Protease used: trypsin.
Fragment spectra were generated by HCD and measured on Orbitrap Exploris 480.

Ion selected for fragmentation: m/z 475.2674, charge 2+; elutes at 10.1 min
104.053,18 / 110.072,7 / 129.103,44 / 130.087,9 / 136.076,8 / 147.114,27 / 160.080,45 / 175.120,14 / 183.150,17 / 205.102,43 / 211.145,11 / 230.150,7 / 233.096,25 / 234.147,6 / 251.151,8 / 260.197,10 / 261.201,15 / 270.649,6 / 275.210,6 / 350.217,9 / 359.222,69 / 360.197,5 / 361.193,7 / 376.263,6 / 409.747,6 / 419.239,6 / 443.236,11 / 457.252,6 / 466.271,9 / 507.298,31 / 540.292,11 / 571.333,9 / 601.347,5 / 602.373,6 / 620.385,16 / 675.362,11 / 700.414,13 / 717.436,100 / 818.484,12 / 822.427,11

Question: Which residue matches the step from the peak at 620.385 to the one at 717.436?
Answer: Taking the difference yields 97.051, in agreement with proline (P), residue mass 97.053.

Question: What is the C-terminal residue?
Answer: K = lysine.

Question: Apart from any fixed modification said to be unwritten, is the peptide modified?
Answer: Nope.

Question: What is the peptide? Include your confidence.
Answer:
  MTPIMTKK (99%)

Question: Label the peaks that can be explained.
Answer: 104.053 [immonium M], 129.103 [y1-H2O+], 130.087 [y1-NH3+], 147.114 [y1+], 183.150 [int PI-CO], 205.102 [a2+], 211.145 [int PI], 230.150 [int TK], 233.096 [b2+], 275.210 [y2+], 350.217 [y6-H2O++], 359.222 [y6++], 361.193 [int MTK], 409.747 [y7++], 443.236 [b4+], 507.298 [y4+], 571.333 [int PIMTK], 602.373 [y5-H2O+], 620.385 [y5+], 700.414 [y6-NH3+], 717.436 [y6+], 818.484 [y7+]